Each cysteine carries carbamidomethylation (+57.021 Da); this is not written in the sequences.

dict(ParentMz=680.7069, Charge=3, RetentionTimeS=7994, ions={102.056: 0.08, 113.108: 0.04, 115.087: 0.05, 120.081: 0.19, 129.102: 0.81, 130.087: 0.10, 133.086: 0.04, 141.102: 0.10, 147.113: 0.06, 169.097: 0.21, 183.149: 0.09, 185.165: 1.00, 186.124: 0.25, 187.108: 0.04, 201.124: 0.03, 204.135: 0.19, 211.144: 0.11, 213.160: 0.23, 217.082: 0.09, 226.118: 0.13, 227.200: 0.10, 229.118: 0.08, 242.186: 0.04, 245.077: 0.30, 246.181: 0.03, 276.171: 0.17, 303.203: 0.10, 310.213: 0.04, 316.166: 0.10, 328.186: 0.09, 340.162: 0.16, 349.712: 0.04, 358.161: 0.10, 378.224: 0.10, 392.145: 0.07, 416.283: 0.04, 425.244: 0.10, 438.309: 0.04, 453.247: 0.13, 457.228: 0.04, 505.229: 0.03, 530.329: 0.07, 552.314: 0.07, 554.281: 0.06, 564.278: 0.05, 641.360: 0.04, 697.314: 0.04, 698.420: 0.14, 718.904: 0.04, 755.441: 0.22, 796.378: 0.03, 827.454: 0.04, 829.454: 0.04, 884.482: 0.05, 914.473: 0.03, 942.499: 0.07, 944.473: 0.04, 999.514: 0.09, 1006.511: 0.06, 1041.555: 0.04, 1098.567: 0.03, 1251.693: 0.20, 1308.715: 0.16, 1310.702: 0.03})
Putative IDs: unassigned
Measured neutral mass: 2039.099 Da

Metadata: Species: Canis lupus familiaris. Recorded for this sample: material: serum; extract: SCX elution 100 mM NH4HCO3. The protein sample was treated with trypsin for digestion. Instrument of acquisition: Q Exactive.